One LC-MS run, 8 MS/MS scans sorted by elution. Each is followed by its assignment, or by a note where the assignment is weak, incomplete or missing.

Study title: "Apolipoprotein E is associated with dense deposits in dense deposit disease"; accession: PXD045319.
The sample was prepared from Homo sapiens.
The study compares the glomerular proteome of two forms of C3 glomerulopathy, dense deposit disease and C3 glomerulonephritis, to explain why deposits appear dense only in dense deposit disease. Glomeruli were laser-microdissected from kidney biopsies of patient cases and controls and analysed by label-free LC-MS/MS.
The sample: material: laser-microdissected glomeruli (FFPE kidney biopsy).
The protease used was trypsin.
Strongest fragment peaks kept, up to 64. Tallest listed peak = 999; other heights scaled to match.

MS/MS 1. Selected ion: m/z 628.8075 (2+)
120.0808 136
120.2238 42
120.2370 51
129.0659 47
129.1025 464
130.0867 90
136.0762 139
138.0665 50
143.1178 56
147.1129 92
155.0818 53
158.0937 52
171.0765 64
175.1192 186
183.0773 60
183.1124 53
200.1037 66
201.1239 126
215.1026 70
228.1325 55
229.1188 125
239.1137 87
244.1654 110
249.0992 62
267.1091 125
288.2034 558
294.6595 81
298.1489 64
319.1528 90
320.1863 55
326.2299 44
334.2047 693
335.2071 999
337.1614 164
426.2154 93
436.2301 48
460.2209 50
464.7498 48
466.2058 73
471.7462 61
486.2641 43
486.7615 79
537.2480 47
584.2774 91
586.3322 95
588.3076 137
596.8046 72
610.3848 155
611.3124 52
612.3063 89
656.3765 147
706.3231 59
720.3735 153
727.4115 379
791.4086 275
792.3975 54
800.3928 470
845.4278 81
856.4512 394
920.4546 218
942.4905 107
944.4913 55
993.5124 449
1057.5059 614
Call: AQHEAGLM(+15.99)DLR [99%]
Peaks accounted for:
* 175.1192 = y1
* 288.2034 = y2
* 720.3735 = y6
* 791.4086 = y7
* 920.4546 = y8
* 1057.5059 = y9
* 200.1037 = b2
* 337.1614 = b3
* 466.2058 = b4
* 537.2480 = b5
* 158.0937 = y1-17
* 656.3765 = y6-64
* 727.4115 = y7-64
* 856.4512 = y8-64
* 993.5124 = y9-64
* 584.2774 = y10-18^2
* 183.0773 = b2-17
* 319.1528 = b3-18
* 596.8046 = precursor-64^2

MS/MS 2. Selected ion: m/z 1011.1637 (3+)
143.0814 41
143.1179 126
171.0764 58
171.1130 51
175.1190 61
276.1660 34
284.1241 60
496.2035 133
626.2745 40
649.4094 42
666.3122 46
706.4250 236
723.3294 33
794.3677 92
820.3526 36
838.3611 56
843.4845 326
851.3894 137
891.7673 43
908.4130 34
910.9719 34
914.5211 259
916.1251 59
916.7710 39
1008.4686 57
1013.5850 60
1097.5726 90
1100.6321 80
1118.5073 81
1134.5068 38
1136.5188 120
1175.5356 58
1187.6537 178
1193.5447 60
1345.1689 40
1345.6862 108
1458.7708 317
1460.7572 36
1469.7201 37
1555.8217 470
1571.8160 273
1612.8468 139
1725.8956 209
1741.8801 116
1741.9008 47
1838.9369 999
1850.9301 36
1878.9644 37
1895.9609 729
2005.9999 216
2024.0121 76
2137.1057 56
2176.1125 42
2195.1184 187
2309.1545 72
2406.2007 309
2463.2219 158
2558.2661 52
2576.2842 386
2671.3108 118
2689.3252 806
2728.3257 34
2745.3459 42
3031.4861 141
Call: GLDGP(+15.99)P(+15.99)GPDGLQGP(+15.99)P(+15.99)GPP(+15.99)GTSSVAHGFLITR [60%] or GLDGP(+15.99)P(+15.99)GPDGLQGPP(+15.99)GP(+15.99)P(+15.99)GTSSVAHGFLITR [10%]
These differ only in where the modification sits.
Peaks accounted for (first sequence):
* 175.1190 = y1
* 276.1660 = y2
* 649.4094 = y5
* 706.4250 = y6
* 843.4845 = y7
* 914.5211 = y8
* 1013.5850 = y9
* 1100.6321 = y10
* 1187.6537 = y11
* 1458.7708 = y14
* 1555.8217 = y15
* 1612.8468 = y16
* 1725.8956 = y17
* 1838.9369 = y18
* 1895.9609 = y19
* 2024.0121 = y20
* 2137.1057 = y21
* 1097.5726 = y22^2
* 2309.1545 = y23
* 2406.2007 = y24
* 2463.2219 = y25
* 2576.2842 = y26
* 2689.3252 = y27
* 1345.1689 = y27^2
* 916.1251 = y28^3
* 171.1130 = b2
* 626.2745 = b7
* 723.3294 = b8
* 838.3611 = b9
* 1008.4686 = b11
* 1136.5188 = b12
* 1193.5447 = b13
* 910.9719 = y18-18^2
* 2005.9999 = y20-18
* 2176.1125 = y22-18
* 2558.2661 = y26-18
* 2671.3108 = y27-18
* 2728.3257 = y28-18
* 820.3526 = b9-18
* 1118.5073 = b12-18
* 1175.5356 = b13-18
* 143.1179 = a2
* 3031.4861 = precursor
* 143.0814 = internal-GP(+15.99)-28
* 171.0764 = internal-GP(+15.99)
* 284.1241 = internal-GP(+15.99)P(+15.99)
* 496.2035 = internal-P(+15.99)P(+15.99)GPD

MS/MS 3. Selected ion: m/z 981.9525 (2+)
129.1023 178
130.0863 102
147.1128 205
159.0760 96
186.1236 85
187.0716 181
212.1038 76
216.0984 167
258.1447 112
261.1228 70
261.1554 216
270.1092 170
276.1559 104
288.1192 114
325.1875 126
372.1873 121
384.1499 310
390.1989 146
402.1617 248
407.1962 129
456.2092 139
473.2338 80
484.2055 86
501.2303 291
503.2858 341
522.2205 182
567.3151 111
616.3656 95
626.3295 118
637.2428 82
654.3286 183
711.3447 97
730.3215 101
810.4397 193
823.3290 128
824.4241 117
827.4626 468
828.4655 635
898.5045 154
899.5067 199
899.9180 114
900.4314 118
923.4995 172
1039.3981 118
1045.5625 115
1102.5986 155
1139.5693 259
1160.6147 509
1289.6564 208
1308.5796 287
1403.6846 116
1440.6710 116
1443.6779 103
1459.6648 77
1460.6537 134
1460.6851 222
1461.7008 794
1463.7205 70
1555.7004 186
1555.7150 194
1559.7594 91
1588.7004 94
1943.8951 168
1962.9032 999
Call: DATN(+0.98)VGDEGGFAPNILENK with an M+1 precursor [75%] or DATNVGDEGGFAPN(+0.98)ILENK with an M+1 precursor [15%]
Peaks accounted for (first sequence):
* 147.1128 = y1
* 261.1554 = y2
* 390.1989 = y3
* 503.2858 = y4
* 616.3656 = y5
* 827.4626 = y7
* 898.5045 = y8
* 1045.5625 = y9
* 1102.5986 = y10
* 1403.6846 = y13
* 1460.6851 = y14
* 1559.7594 = y15
* 187.0716 = b2
* 288.1192 = b3
* 129.1023 = y1-18
* 130.0863 = y1-17
* 372.1873 = y3-18
* 810.4397 = y7-17
* 1443.6779 = y14-17
* 270.1092 = b3-18
* 484.2055 = b5-18
* 1555.7004 = b16-17
* 159.0760 = a2
* 325.1875 = internal-PNI
* 567.3151 = internal-PNILE
* 828.4655 = y7 iso1
* 899.5067 = y8 iso1
* 1461.7008 = y14 iso1

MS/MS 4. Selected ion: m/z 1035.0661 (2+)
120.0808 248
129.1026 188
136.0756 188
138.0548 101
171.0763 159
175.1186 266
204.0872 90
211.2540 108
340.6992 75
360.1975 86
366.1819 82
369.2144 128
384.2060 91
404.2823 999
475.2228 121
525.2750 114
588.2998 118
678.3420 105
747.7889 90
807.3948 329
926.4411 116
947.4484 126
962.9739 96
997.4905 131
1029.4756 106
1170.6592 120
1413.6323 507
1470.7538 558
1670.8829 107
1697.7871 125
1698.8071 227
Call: ILTATVDNAN(+0.98)ILLQIDNAR [50%] or ILTATVDNANILLQ(+0.98)IDNAR [35%]
These differ only in where the modification sits.
Peaks accounted for (first sequence):
* 175.1186 = y1
* 360.1975 = y3
* 475.2228 = y4
* 588.2998 = y5
* 1170.6592 = y10
* 1470.7538 = y13
* 1670.8829 = y15
* 997.4905 = b10-17

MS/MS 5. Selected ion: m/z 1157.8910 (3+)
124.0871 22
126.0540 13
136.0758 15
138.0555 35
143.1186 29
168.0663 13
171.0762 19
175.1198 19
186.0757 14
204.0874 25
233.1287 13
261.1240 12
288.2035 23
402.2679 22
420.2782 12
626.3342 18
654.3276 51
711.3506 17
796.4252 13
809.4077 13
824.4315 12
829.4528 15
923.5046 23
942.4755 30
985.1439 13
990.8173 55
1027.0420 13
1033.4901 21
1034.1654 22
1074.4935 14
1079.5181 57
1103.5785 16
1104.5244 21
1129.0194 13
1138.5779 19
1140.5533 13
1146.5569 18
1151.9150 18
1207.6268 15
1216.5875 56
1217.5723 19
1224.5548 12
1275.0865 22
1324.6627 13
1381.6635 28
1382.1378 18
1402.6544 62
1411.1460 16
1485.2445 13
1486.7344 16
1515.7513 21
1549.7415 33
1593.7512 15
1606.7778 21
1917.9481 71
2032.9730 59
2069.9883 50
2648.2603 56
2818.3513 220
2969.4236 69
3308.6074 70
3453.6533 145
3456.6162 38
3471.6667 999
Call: YPIEHGIITNWDDMEK(+14.02)IWHHTFYNELR [65%] or YPIEHGIITNWDDME(+14.02)KIWHHTFYNELR [20%]
These differ only in where the modification sits.
Peaks accounted for (first sequence):
* 175.1198 = y1
* 288.2035 = y2
* 942.4755 = y7
* 1079.5181 = y8
* 1216.5875 = y9
* 1402.6544 = y10
* 1515.7513 = y11
* 1917.9481 = y14
* 2032.9730 = y15
* 1074.4935 = y16^2
* 1224.5548 = y18^2
* 1275.0865 = y19^2
* 2969.4236 = y23
* 1549.7415 = y24^2
* 1033.4901 = y24^3
* 3308.6074 = y26
* 261.1240 = b2
* 923.5046 = b8
* 1138.5779 = b10
* 1324.6627 = b11
* 2069.9883 = b17
* 654.3276 = b11-17^2
* 711.3506 = b12-18^2
* 233.1287 = a2
* 3471.6667 = precursor
* 136.0758 = Y immonium

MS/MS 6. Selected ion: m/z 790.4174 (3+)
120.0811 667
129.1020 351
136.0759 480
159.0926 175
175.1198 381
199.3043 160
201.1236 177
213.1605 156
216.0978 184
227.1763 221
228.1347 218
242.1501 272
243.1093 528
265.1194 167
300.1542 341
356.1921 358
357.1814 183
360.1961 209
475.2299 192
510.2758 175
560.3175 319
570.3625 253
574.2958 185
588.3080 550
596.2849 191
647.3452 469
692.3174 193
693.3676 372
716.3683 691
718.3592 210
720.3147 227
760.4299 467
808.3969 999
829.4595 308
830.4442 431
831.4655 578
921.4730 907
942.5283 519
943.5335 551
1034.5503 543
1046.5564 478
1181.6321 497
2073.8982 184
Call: NQILN(+0.98)LTTDN(+0.98)ANILLQIDNAR [35%] or NQILNLTTDN(+0.98)AN(+0.98)ILLQIDNAR [25%] or NQILN(+0.98)LTTDNAN(+0.98)ILLQIDNAR [15%]
These differ only in where the modification sits.
Peaks accounted for (first sequence):
* 175.1198 = y1
* 360.1961 = y3
* 475.2299 = y4
* 588.3080 = y5
* 716.3683 = y6
* 829.4595 = y7
* 942.5283 = y8
* 243.1093 = b2
* 356.1921 = b3
* 943.5335 = y8 iso1

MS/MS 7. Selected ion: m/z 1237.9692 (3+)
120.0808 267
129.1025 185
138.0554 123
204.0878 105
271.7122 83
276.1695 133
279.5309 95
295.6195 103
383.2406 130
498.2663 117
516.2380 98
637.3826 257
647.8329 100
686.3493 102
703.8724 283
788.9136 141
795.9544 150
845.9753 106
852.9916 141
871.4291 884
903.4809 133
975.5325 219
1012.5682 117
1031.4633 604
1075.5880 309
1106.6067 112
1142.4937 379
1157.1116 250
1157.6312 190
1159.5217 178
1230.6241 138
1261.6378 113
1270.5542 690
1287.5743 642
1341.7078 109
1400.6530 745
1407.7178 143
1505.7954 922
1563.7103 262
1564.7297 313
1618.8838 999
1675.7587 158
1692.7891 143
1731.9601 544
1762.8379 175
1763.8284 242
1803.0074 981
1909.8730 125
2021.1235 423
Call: no confident match

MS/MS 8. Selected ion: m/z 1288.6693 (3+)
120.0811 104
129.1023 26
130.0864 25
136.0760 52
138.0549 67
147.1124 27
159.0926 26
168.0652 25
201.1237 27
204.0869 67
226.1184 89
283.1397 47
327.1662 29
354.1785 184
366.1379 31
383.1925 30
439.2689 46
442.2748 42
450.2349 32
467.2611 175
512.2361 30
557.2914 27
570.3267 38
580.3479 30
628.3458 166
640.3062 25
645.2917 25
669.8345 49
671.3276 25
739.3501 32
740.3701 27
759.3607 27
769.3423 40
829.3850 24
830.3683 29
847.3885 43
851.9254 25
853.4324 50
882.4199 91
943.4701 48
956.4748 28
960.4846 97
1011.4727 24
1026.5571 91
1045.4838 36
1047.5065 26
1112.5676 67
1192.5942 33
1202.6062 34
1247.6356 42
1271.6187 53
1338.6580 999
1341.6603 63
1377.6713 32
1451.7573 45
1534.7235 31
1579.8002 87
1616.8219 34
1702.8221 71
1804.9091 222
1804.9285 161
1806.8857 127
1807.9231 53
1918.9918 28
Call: GIFNSN(+0.98)GGVLSSIETGVSIIIPQGAIPEGVEQEIYFK [75%] or GIFN(+0.98)SNGGVLSSIETGVSIIIPQGAIPEGVEQEIYFK [15%]
These differ only in where the modification sits.
Peaks accounted for (first sequence):
* 147.1124 = y1
* 570.3267 = y4
* 956.4748 = y7
* 1112.5676 = y9
* 1338.6580 = y11
* 669.8345 = y11^2
* 1451.7573 = y12
* 1579.8002 = y14
* 1804.9091 = y16
* 847.3885 = b9
* 960.4846 = b10
* 1047.5065 = b11
* 1247.6356 = b13
* 1534.7235 = b16
* 129.1023 = y1-18
* 130.0864 = y1-17
* 829.3850 = b9-18
* 830.3683 = b9-17
* 943.4701 = b10-17
* 1702.8221 = b18-18
* 201.1237 = internal-LS
* 226.1184 = internal-PQ
* 283.1397 = internal-PQG
* 354.1785 = internal-PQGA
* 383.1925 = internal-PEGV
* 467.2611 = internal-PQGAI
* 512.2361 = internal-PEGVE
* 120.0811 = F immonium
* 136.0760 = Y immonium